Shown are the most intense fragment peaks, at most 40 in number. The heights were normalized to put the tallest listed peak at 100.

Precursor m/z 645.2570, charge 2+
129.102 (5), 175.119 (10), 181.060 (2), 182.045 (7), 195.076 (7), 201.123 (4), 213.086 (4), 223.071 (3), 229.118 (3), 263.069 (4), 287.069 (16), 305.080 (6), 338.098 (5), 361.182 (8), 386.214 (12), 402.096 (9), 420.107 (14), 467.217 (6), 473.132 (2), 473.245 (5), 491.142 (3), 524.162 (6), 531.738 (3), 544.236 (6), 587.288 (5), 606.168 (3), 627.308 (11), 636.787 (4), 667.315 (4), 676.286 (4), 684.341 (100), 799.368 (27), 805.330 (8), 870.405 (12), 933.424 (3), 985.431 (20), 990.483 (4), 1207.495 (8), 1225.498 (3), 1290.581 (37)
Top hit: [Acetyl]-DM[Oxidation]DADPNSPNR [medium]
Observed mass: 1288.499 Da
Fragment matches: 175.119 = y1 | 213.086 = internal DP | 263.069 = internal M[Oxidation]D | 287.069 = b2-H2O | 305.080 = b2 | 386.214 = y3 | 402.096 = b3-H2O | 420.107 = b3 | 473.132 = b4-H2O | 473.245 = y4 | 491.142 = b4 | 587.288 = y5 | 606.168 = b5 | 667.315 = y6-NH3 | 684.341 = y6 | 799.368 = y7 | 870.405 = y8 | 985.431 = y9

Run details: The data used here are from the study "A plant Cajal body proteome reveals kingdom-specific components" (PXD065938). Sampled organism(s): Nicotiana benthamiana. enzyme=trypsin. These are deconvoluted peaks, so an ion of higher charge, the precursor included, can appear at its 1+ m/z.